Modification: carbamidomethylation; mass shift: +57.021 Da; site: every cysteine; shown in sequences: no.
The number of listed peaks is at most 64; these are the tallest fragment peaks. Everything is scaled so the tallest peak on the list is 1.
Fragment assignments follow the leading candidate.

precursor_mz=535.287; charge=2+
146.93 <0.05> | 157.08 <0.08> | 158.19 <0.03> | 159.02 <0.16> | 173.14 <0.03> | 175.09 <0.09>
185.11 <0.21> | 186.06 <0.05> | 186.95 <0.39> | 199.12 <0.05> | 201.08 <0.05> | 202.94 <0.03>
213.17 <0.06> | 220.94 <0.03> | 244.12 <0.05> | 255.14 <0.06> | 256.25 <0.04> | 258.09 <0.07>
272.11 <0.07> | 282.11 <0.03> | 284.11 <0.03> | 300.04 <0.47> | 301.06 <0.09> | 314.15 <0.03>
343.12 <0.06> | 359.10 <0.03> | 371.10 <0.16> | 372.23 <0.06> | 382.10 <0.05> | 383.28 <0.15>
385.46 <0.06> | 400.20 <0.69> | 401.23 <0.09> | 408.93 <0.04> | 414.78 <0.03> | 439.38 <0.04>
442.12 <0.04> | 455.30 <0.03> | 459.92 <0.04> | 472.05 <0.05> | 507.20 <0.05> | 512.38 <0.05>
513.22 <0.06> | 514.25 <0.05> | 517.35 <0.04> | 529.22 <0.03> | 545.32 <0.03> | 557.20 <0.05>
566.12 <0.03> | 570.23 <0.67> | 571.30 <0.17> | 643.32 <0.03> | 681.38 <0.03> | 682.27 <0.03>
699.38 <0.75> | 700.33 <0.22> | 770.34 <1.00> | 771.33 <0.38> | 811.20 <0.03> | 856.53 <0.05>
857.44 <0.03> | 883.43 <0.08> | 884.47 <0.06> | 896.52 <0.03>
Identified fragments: 175.09 [y1 +R]; 400.20 [y3 +PQ]; 513.22 [y4 +I]; 570.23 [y5 +G]; 699.38 [y6 +E]; 770.34 [y7 +A]; 883.43 [y8 +L]; 186.95 [b2 +DA]; 300.04 [b3 +L]; 371.10 [b4 +A]; 557.20 [b6 +EG]; 157.08 [y1-H2O]; 382.10 [y3-H2O]; 681.38 [y6-H2O]; 282.11 [b3-H2O]; 159.02 [a2]; 272.11 [a3]; 343.12 [a4]; 529.22 [a6]; 401.23 [y3 13C]; 571.30 [y5 13C]; 700.33 [y6 13C]; 771.33 [y7 13C]; 884.47 [y8 13C]
Possible identities:
1. DALAEGIPQR (0.99)
Chemical formula: C45H76N14O16
Calculated monoisotopic mass: 1068.5564 Da
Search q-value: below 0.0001
Measured neutral mass: 1068.559 Da
Residues the ladder does not order: D1-A2, P8-Q9

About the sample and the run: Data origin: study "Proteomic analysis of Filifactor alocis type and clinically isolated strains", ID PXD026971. The sample under study is from Filifactor alocis. Sample details: material: cells; medium: fastidious anaerobe agar; time: 3 days; extract: tryptic digest (PreOmics iST). Proteolysis: trypsin. The peptide ions were fragmented by HCD; the mass spectrometer was Orbitrap Fusion. Fragment tolerance: 0.5 m/z.